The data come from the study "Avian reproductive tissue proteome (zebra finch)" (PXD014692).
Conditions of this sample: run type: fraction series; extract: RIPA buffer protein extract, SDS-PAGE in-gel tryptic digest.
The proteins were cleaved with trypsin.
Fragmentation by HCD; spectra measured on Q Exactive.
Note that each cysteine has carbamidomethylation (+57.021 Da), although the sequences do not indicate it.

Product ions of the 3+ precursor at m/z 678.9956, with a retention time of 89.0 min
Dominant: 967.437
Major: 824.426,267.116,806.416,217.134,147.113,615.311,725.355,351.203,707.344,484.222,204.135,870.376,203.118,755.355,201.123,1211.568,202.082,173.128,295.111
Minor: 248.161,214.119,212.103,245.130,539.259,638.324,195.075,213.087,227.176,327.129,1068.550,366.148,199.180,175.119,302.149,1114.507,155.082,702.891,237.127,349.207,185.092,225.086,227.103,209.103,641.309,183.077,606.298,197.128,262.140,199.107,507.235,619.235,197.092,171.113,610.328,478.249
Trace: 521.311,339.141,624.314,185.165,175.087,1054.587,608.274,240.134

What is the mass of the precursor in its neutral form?
The calculation (m/z − 1.00728) × 3 returns 2033.965 Da.

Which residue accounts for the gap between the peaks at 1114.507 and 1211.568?
Difference 97.061, in line with proline (P) (residue mass 97.053).

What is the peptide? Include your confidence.
VTGSGHVSVPFPDNYETTK, probability 99%

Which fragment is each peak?
y1	147.113
a2	173.128
int(PD-CO)	185.092
int(VP)	197.128
b2	201.123
int(GSG)	202.082
int(PD)	213.087
int(PF-CO)	217.134
b3-H2O	240.134
int(PF)	245.130
y2	248.161
int(PDN)	327.129
int(GSGH)	339.141
y3	349.207
y4	478.249
y8²⁺	484.222
b6	539.259
a7	610.328
int(PDNYE)	619.235
b7	638.324
y5	641.309
b8-H2O	707.344
b8	725.355
y6	755.355
b9-H2O	806.416
b9	824.426
y7	870.376
y8	967.437
b11	1068.550
y9	1114.507
y10	1211.568

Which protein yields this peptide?
Signal peptidase complex subunit 3 (SPCS3, H0Z7R7), residues 160 to 178.

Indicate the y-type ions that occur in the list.
y1, y2, y3, y4, y5, y6, y7, y8, y9 and y10.

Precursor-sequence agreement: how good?
Calc. m/z 678.9971, error -2.2 ppm.

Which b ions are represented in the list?
b2, b6, b7, b8, b9 and b11.